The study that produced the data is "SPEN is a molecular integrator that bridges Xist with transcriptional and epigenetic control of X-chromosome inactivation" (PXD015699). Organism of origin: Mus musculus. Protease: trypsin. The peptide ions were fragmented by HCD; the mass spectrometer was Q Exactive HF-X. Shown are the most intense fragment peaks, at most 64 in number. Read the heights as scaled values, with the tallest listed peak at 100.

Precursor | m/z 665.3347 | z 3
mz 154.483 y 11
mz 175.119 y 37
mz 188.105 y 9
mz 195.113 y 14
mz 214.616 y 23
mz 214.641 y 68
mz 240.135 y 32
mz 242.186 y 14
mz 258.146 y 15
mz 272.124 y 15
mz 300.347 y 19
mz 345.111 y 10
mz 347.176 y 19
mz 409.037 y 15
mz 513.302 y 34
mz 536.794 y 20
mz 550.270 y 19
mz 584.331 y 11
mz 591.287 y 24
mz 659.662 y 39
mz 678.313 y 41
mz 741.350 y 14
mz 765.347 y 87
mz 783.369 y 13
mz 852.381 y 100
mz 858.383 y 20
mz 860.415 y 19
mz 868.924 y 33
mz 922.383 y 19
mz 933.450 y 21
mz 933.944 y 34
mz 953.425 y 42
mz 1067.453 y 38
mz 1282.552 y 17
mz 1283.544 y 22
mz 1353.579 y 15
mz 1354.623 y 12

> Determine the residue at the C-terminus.
Residue: arginine (R).

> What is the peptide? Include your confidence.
{"KEAALKASQNTSSSNNSTR": "99%"}

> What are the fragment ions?
852.381 y8, 765.347 y7, 953.425 y9, 678.313 y6, 659.662 p-NH3^3, 1067.453 y10, 175.119 y1, 933.944 y18^2 M+1, 513.302 b5, 868.924 y17^2, 240.135 b2-H2O, 591.287 y5, 933.450 y18^2, 860.415 y17-NH3^2, 1282.552 y12, 1353.579 y13, 258.146 b2, 272.124 int EAA, 741.350 y14^2, 242.186 int LK

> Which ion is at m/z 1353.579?
The identity of the m/z 1353.579 peak is y13: the last 13 residues (ASQNTSSSNNSTR), charge 1+.

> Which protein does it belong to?
Zinc finger RNA-binding protein (Zfr, O88532), residues 358 to 376.